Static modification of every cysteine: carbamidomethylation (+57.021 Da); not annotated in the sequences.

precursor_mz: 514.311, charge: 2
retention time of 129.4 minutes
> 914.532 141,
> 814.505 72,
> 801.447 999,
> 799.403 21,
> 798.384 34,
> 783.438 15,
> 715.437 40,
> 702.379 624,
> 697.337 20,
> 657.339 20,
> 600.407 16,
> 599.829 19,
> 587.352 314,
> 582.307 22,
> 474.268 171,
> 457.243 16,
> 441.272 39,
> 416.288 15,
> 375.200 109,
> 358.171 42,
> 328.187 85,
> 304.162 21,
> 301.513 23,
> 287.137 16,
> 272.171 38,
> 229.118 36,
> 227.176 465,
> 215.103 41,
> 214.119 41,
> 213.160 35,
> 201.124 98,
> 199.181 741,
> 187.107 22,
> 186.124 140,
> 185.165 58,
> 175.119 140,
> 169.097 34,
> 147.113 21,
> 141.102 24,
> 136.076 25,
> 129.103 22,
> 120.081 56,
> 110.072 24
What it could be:
- LLVDLVAER, 0.99
Theoretical neutral mass: 1026.6073 Da
Explained intensity: 85%
Bonds covered: 8 of 8
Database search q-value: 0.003
Specificity: one end was not made by the enzyme
Stretches of unproven order: none
Peak identities: 175.12 -> y1, 185.17 -> LV-28 internal, 187.11 -> VD-28 internal, 199.18 -> a2, 201.12 -> DL-28 internal, 213.16 -> LV internal, 215.10 -> VD internal, 227.18 -> b2, 229.12 -> DL internal, 287.14 -> y2-17, 304.16 -> y2, 328.19 -> LVD internal, 358.17 -> y3-17, 375.20 -> y3, 441.27 -> b4, 457.24 -> y4-17, 474.27 -> y4, 587.35 -> y5, 702.38 -> y6, 783.44 -> y7-18, 801.45 -> y7, 914.53 -> y8

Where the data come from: For digestion, trypsin was used. Instrument: Q Exactive; fragmentation: HCD.